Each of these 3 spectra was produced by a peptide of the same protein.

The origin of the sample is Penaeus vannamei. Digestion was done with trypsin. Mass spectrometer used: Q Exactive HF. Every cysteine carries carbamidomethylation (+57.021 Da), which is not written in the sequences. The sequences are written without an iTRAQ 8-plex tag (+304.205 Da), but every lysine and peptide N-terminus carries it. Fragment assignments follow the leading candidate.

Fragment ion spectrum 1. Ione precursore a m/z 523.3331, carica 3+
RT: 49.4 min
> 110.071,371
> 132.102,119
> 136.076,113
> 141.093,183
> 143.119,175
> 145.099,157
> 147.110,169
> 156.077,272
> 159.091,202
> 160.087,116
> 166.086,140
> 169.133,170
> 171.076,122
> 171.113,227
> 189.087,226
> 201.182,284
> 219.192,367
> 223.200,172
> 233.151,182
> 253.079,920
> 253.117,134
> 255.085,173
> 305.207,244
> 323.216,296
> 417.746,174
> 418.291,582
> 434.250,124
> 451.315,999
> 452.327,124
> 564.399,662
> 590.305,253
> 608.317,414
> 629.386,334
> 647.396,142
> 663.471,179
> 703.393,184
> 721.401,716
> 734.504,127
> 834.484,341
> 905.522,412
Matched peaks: 451.315 [y1] | 564.399 [y2] | 663.471 [y3] | 734.504 [y4] | 434.250 [b1] | 608.317 [b3] | 721.401 [b4] | 834.484 [b5] | 905.522 [b6] | 590.305 [b3-H2O] | 703.393 [b4-H2O]
Candidate: ESSILAVLK (prob. 0.99)

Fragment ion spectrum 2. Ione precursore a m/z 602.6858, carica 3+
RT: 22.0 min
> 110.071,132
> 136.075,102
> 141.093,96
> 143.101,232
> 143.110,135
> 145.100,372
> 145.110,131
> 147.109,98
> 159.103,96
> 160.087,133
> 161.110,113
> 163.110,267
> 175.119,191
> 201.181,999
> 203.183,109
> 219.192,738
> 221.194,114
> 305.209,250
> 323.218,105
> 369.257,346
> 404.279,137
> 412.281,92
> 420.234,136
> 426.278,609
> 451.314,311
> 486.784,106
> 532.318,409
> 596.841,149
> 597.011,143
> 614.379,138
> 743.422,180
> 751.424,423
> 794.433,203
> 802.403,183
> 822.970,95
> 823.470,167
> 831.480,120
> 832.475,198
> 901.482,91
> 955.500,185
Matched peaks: 451.314 [y1] | 614.379 [y2] | 743.422 [y3] | 955.500 [y5] | 369.257 [b1++] | 426.278 [b2++] | 532.318 [b4++] | 596.841 [b5++] | 597.011 [precursor-NH3+++] | 136.075 [Y immonium] | 305.209 [cleaved tag]
Candidate: KNPDEYK (prob. 0.99)

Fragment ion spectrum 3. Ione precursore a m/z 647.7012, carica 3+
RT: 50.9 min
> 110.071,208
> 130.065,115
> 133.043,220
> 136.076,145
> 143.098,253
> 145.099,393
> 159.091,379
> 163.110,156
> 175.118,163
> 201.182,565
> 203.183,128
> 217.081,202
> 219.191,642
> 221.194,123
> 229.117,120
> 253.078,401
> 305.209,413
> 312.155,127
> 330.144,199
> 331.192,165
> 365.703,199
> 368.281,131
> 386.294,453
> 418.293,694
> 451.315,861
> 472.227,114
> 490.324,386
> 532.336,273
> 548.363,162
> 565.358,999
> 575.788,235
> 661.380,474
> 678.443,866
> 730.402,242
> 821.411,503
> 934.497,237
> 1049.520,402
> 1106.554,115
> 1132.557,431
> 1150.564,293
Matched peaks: 451.315 [y1] | 565.358 [y2] | 678.443 [y3] | 418.293 [b1] | 532.336 [b2] | 661.380 [b3] | 821.411 [b4] | 934.497 [b5] | 1049.520 [b6] | 1150.564 [b7] | 1132.557 [b7-H2O] | 217.081 [int(DT)] | 229.117 [int(LD)] | 133.043 [C(cam) immonium] | 305.209 [cleaved tag]
Candidate: LNECLDTILNK (prob. 0.99)

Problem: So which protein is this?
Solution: AP-2 complex subunit alpha (C7M84_007735, A0A423TBL1).

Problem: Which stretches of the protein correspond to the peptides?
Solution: KNPDEYK (75-81), LNECLDTILNK (146-156), ESSILAVLK (475-483).

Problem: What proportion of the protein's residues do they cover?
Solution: Coverage: 27 of 820 residues, 3%.